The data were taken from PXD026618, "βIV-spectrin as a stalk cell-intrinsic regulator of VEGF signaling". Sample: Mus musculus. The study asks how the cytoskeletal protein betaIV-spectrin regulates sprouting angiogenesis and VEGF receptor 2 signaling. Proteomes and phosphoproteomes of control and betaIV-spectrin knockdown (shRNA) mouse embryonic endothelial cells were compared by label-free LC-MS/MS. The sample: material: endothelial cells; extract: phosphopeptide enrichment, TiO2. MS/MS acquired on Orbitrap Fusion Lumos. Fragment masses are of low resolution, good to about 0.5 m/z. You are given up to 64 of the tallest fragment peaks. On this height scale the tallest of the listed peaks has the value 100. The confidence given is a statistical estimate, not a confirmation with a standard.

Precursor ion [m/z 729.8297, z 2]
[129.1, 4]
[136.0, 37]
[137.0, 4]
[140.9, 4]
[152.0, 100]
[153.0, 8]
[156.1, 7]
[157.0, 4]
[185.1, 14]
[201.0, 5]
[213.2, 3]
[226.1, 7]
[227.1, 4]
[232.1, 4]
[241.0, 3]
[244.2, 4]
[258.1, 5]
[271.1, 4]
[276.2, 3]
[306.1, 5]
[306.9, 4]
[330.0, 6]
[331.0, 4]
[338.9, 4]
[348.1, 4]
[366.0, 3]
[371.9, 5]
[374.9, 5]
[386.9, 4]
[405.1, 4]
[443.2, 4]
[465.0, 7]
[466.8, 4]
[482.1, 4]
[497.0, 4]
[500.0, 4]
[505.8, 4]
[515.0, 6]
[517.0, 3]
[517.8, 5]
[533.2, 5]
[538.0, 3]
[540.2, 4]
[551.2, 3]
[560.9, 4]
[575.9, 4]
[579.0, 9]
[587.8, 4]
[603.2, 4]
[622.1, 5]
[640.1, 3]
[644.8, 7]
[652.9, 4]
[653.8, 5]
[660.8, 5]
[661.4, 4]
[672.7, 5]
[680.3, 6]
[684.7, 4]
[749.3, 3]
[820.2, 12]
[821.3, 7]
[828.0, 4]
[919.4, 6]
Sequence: none found
Observed mass: 1457.645 Da